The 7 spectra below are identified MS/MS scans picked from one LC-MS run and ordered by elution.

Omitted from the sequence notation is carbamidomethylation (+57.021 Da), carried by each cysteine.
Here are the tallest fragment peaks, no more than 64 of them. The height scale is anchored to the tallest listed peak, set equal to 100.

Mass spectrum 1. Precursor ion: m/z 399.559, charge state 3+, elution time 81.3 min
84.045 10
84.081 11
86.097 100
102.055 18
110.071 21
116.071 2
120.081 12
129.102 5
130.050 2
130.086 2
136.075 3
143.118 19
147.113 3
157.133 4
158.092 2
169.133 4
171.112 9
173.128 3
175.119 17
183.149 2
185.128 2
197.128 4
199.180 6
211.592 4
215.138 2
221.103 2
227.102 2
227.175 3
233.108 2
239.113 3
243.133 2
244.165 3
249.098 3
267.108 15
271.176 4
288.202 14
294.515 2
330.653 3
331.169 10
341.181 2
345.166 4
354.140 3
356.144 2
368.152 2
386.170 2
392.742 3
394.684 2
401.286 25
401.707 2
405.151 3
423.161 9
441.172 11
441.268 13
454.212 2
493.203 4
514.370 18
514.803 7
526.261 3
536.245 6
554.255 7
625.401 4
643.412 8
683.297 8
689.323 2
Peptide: HESSLEILLR (prob. 99%)
Peak identities: 175.12 is y1, 288.20 is y2, 401.29 is y3, 514.37 is y4, 643.41 is y5, 267.11 is b2, 354.14 is b3, 441.17 is b4, 554.26 is b5, 683.30 is b6, 158.09 is y1-NH3, 271.18 is y2-NH3, 625.40 is y5-H2O, 249.10 is b2-H2O, 423.16 is b4-H2O, 536.25 is b5-H2O, 239.11 is a2, 526.26 is a5, 199.18 is int IL-CO, 215.14 is int LE-CO, 227.18 is int IL, 243.13 is int LE, 84.05 is imm(E-H2O), 86.10 is imm(L/I), 102.06 is imm(E), 110.07 is imm(H)

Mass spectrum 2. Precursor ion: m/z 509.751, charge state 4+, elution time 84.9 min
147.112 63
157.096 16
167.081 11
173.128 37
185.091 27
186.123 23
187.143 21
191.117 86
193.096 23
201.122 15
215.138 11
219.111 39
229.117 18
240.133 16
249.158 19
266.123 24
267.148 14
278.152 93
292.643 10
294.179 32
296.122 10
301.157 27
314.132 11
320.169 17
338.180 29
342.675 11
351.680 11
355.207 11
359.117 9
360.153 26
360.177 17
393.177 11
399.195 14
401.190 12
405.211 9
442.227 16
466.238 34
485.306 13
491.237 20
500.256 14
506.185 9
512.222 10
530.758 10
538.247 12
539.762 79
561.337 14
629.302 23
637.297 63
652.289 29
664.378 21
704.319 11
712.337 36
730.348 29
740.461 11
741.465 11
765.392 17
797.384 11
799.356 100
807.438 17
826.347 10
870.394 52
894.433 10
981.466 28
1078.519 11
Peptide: SLHQYTLDPSEKPFDMK (prob. 99%)
Peak identities: 147.11 is y1, 278.15 is y2, 393.18 is y3, 637.30 is y5, 765.39 is y6, 894.43 is y7, 981.47 is y8, 491.24 is y8²⁺, 1078.52 is y9, 539.76 is y9²⁺, 360.18 is y9³⁺, 201.12 is b2, 338.18 is b3, 466.24 is b4, 629.30 is b5, 730.35 is b6, 530.76 is y9-H2O²⁺, 320.17 is b3-H2O, 712.34 is b6-H2O, 173.13 is a2, 157.10 is int PS-CO, 167.08 is int PS-H2O, 185.09 is int PS, 187.14 is int TL-CO, 215.14 is int TL, 229.12 is int LD, 266.12 is int HQ, 296.12 is int PSE-H2O, 314.13 is int PSE, 360.15 is int PFD, 442.23 is int PSEK
Likely interfering peptide: FAFNDEFK (2+), giving 219.11 is b2, 294.18 is y2, 538.25 is y4, 652.29 is y5, 799.36 is y6, 870.39 is y7

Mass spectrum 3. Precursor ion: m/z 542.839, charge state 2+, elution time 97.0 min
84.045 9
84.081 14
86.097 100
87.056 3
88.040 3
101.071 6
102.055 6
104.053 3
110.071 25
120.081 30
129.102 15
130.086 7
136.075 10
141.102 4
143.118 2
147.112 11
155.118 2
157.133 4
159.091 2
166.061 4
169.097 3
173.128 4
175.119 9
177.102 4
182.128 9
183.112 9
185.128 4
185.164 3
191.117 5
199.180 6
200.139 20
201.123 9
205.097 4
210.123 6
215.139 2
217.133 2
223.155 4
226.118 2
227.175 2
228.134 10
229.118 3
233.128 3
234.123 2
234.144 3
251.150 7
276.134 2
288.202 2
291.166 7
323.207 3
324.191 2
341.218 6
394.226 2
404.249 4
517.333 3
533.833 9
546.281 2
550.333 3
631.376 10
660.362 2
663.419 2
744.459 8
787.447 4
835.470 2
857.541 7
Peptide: QVIINLLGSK (prob. 99%)
Peak identities: 147.11 is y1, 234.14 is y2, 291.17 is y3, 404.25 is y4, 517.33 is y5, 631.38 is y6, 744.46 is y7, 857.54 is y8, 228.13 is b2, 341.22 is b3, 129.10 is y1-H2O, 130.09 is y1-NH3, 210.12 is b2-H2O, 323.21 is b3-H2O, 324.19 is b3-NH3, 550.33 is b5-H2O, 663.42 is b6-H2O, 101.07 is a1, 200.14 is a2, 533.83 is p-H2O²⁺, 199.18 is int II-CO, 227.18 is int II, 84.05 is imm(Q-NH3), 84.08 is imm(K-NH3), 86.10 is imm(L/I), 87.06 is imm(N)

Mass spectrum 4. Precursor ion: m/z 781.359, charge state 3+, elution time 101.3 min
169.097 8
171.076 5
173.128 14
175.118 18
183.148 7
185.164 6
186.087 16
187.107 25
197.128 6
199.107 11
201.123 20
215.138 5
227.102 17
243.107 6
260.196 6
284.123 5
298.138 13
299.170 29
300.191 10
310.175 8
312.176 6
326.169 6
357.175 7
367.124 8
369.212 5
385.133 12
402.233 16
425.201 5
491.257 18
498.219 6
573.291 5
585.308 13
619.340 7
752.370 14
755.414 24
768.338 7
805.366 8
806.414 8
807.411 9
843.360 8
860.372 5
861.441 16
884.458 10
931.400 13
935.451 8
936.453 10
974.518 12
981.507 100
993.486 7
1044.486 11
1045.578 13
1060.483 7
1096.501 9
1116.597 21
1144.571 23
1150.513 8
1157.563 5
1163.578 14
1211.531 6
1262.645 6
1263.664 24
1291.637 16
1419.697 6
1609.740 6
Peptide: SVSTMDGMNGAFYPEGLSSVHR (prob. 90%)
Peak identities: 175.12 is y1, 312.18 is y2, 585.31 is y5, 755.41 is y7, 884.46 is y8, 981.51 is y9, 491.26 is y9²⁺, 1144.57 is y10, 1291.64 is y11, 1419.70 is y13, 187.11 is b2, 169.10 is b2-H2O, 357.18 is b4-H2O, 243.11 is int NGA, 284.12 is int PEG

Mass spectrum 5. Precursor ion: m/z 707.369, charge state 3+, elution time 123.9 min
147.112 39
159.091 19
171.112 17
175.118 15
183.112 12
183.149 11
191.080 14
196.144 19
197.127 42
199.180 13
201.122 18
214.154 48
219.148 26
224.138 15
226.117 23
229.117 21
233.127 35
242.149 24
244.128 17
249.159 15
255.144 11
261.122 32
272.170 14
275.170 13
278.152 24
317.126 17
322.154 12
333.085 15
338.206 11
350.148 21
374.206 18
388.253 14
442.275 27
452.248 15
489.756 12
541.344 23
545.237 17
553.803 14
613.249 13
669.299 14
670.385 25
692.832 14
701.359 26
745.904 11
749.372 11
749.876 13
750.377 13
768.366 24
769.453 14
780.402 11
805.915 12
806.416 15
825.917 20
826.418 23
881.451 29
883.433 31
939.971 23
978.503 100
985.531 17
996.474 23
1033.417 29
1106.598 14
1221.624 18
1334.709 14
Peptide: QLLDCGVLDKPTFNQLMK (prob. 99%)
Peak identities: 147.11 is y1, 278.15 is y2, 780.40 is y6, 881.45 is y7, 978.50 is y8, 489.76 is y8²⁺, 1106.60 is y9, 553.80 is y9²⁺, 1221.62 is y10, 1334.71 is y11, 745.90 is y13²⁺, 825.92 is y14²⁺, 883.43 is y15²⁺, 939.97 is y16²⁺, 242.15 is b2, 261.12 is y2-NH3, 374.21 is y3-NH3, 224.14 is b2-H2O, 338.21 is b3-NH3, 452.25 is b4-H2O, 669.30 is b6-H2O, 768.37 is b7-H2O, 996.47 is b9-H2O, 214.15 is a2, 701.36 is p-H2O³⁺, 201.12 is int LD-CO, 229.12 is int LD, 244.13 is int DK, 317.13 is int CGV, 333.09 is int DCG, 826.42 is y14²⁺+i

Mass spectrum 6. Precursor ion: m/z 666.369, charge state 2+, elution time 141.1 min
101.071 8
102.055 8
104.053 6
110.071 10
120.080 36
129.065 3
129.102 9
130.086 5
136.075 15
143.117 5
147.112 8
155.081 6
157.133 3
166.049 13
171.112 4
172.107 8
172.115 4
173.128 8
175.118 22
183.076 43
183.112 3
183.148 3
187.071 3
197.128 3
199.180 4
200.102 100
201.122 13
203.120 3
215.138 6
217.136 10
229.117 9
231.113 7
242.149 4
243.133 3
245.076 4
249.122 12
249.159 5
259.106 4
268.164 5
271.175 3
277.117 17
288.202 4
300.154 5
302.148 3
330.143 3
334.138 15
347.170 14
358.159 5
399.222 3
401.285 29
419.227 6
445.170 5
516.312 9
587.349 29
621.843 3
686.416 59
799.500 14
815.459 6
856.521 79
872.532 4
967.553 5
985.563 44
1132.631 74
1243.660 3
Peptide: AQFEGIVADLIR (prob. 99%)
Peak identities: 175.12 is y1, 288.20 is y2, 401.29 is y3, 516.31 is y4, 587.35 is y5, 686.42 is y6, 799.50 is y7, 856.52 is y8, 985.56 is y9, 1132.63 is y10, 200.10 is b2, 347.17 is b3, 271.18 is y2-NH3, 967.55 is y9-H2O, 1243.66 is y11-NH3, 621.84 is y11-H2O²⁺, 183.08 is b2-NH3, 330.14 is b3-NH3, 172.11 is a2, 143.12 is int GI-CO, 171.11 is int GI, 187.07 is int EG, 201.12 is int DL-CO, 229.12 is int DL, 249.12 is int FE-CO, 259.11 is int FE-H2O, 277.12 is int FE, 300.15 is int EGI, 334.14 is int FEG, 399.22 is int EGIV, 101.07 is imm(Q), 102.06 is imm(E), 120.08 is imm(F)

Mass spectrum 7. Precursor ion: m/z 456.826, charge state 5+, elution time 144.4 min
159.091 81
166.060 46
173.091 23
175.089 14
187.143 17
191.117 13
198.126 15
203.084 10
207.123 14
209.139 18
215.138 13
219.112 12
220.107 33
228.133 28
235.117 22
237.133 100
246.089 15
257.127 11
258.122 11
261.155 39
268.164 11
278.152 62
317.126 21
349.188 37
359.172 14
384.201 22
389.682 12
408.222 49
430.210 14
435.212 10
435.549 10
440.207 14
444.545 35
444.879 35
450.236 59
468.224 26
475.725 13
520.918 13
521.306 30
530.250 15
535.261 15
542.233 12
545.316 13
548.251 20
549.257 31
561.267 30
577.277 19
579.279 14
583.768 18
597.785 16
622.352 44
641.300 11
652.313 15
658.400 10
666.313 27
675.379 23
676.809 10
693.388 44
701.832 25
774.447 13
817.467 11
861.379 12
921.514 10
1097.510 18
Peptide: VHFAGEHTAFPHAWIETAMK (prob. 99%)
Peak identities: 278.15 is y2, 349.19 is y3, 450.24 is y4, 579.28 is y5, 237.13 is b2, 384.20 is b3, 641.30 is b6, 389.68 is b7²⁺, 440.21 is b8²⁺, 475.73 is b9²⁺, 1097.51 is b10, 549.26 is b10²⁺, 597.79 is b11²⁺, 666.31 is b12²⁺, 444.55 is b12³⁺, 701.83 is b13²⁺, 468.22 is b13³⁺, 530.25 is b14³⁺, 561.27 is y5-H2O, 535.26 is y9-NH3²⁺, 209.14 is a2, 173.09 is int TA, 175.09 is int AM-CO, 191.12 is int FA-CO, 203.08 is int AM, 207.12 is int PH-CO, 219.11 is int FA, 235.12 is int PH, 258.12 is int AW, 159.09 is imm(W), 444.88 is b12³⁺+i

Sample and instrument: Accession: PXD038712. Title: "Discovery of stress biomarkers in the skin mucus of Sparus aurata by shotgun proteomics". Sample organism: Sparus aurata. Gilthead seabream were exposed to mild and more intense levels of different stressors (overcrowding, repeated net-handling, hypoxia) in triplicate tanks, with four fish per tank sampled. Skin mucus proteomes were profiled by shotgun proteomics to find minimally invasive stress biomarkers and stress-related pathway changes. The protease used was trypsin. The peptides were measured on Q Exactive.